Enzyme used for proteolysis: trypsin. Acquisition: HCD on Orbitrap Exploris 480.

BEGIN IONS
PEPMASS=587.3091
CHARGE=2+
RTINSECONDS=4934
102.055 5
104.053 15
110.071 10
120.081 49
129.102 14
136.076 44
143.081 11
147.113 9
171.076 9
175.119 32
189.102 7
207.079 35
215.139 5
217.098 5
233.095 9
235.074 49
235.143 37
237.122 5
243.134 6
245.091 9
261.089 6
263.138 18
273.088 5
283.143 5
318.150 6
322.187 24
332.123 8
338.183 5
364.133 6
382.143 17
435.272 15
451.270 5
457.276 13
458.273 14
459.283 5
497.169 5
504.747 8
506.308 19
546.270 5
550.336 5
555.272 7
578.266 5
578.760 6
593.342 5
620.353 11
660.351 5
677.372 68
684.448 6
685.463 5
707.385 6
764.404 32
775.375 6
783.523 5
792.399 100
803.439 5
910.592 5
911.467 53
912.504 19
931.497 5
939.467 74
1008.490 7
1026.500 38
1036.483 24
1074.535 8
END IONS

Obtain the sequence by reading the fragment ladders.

Precursor (2+) at m/z 587.3091: neutral mass 1172.604 Da.

Take water plus a proton (19.018) as the start and read the y series from the C-terminus:
y1 175.119: +156.101 = R
y2 322.187: +147.068 = F
y ion 593.342: +271.155 = a gap, left open
y ion 707.385: +114.043 = N
y ion 764.404: +57.019 = G
y ion 911.467: +147.063 = F
y ion 1074.535: +163.068 = Y
Interval from the last y ion to the full peptide (MH+): 99.08 = V

What the steps support is VYFGN(271.155 Da)FR; they leave the rest open.

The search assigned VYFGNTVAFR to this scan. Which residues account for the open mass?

The gap of 271.155 is TVA, calculated 271.153.
The whole peptide comes to 1172.598 Da, against 1172.604 measured.

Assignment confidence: high
Fragment ions:
911.467  y8+
120.081  immonium F
136.076  immonium Y
235.143  a2+
764.404  y7+
175.119  y1+
322.187  y2+
263.138  b2+
1074.535  y9+
707.385  y6+
593.342  y5+